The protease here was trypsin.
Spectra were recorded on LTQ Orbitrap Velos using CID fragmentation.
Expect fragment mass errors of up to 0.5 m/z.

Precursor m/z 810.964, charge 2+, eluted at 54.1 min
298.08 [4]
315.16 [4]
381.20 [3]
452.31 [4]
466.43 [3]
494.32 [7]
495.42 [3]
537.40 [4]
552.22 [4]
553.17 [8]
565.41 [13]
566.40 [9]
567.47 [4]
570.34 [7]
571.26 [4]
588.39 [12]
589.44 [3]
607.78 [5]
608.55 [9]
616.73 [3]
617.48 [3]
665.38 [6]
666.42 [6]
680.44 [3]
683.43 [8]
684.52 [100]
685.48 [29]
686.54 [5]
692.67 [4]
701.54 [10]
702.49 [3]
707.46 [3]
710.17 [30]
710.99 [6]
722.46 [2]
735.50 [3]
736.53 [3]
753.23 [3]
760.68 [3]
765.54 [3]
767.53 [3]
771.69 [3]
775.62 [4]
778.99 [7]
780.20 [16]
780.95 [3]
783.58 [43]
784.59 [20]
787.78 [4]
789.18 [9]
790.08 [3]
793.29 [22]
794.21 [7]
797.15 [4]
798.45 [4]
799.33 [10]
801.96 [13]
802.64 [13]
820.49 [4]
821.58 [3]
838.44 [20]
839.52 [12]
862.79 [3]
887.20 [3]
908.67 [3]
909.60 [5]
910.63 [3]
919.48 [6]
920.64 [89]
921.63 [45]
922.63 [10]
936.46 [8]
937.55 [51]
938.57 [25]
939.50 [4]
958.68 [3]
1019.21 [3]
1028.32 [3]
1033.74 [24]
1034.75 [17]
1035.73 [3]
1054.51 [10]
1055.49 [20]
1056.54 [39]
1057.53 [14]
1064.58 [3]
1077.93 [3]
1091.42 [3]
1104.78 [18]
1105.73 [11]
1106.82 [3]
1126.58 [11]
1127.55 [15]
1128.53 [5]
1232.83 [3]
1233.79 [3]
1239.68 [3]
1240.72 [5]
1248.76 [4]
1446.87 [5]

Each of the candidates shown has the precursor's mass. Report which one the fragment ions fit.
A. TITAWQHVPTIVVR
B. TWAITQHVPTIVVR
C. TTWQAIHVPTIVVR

C, i.e. TTWQAIHVPTIVVR.

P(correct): 99%
Fragment ions:
  570.34 b5-H2O
  588.39 b5
  589.44 b5 M+1
  683.43 b6-H2O
  684.52 y6
  685.48 y6 M+1
  701.54 b6
  702.49 b6 M+1
  710.17 y12++
  765.54 y7-H2O
  783.58 y7
  784.59 y7 M+1
  801.96 parent-H2O++
  820.49 b7-H2O
  838.44 b7
  839.52 b7 M+1
  909.60 a8
  919.48 b8-H2O
  920.64 y8
  921.63 y8 M+1
  937.55 b8
  938.57 b8 M+1
  1033.74 y9
  1034.75 y9 M+1
  1104.78 y10
  1105.73 y10 M+1
  1232.83 y11
  1248.76 b11
  1446.87 b13